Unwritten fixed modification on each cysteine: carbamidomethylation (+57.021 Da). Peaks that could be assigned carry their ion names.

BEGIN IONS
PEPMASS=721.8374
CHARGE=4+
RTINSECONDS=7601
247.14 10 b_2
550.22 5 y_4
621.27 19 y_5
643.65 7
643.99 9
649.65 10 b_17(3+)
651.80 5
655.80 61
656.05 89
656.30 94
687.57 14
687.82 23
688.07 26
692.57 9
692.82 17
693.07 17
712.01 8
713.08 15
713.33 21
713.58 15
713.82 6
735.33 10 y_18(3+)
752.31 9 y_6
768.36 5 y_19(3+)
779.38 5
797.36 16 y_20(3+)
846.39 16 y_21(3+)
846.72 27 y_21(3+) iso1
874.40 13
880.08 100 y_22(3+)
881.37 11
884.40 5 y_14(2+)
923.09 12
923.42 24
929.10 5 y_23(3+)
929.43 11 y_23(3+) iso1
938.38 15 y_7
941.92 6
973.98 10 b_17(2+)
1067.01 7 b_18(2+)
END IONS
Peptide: VFTFSVGQHNYDRGPIQWMACENK
Conf.: 90%
Lower-ranked matches: n/a
Mods: only the fixed ones
Theoretical neutral mass: 2883.3221 Da
Bond coverage: 11 of 23
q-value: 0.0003
Order taken from the database: G7-N10, Y11-Q17, C21-K24

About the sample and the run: The sample was sourced from Mus musculus. The sample: run type: fraction series; strain: C57BL/6; material: hippocampus; extract: synaptosome fraction; treatment: DSSO cross-linking; fraction: SCX fraction 19. The protease used was trypsin. Setup: LTQ Orbitrap Elite, CID.